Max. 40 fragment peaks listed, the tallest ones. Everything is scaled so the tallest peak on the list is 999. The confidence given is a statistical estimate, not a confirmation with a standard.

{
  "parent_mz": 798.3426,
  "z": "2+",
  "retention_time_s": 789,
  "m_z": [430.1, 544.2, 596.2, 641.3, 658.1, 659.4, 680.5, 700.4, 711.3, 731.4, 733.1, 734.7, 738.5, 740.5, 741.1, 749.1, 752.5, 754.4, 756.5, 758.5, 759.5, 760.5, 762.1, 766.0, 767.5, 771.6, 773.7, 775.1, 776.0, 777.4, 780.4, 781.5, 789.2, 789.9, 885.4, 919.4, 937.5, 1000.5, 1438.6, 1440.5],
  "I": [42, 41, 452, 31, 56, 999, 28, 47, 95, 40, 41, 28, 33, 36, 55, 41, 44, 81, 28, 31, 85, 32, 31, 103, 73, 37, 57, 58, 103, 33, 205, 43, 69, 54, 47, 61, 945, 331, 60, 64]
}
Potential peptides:
* [+229.1629]-AENDPEDSC[+57.0215]SSR [99%]
Modified residues: a TMT 6/10/11-plex tag on the N-terminus and carbamidomethylation on C9; Chemical formula: C58[13C]4H99N18[15N]O28S; Monoisotopic mass: 1594.6732 Da; Error: -1.6 ppm; Explained intensity: 63%; Bond coverage: 4 of 11; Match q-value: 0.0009; Order taken from the database: A1-N3, P5-E6, S8-R12
Fragment annotation:
596.2 → y5
711.3 → y6
937.5 → y8
544.2 → b3
659.4 → b4
885.4 → b6
1000.5 → b7
919.4 → y8-H2O
641.3 → b4-H2O

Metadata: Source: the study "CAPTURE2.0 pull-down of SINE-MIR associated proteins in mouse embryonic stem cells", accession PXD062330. In terms of species, the sample is from Mus musculus. Sample details: strain: embryonic stem cells; material: cells; extract: CAPTURE2.0 biotin pull-down (biotinylated dCas9 with MIR-targeting sgRNAs). Proteolysis: trypsin. The mass spectrometer used was Orbitrap Eclipse, with CID as the fragmentation method. Expect fragment mass errors of up to 0.5 m/z.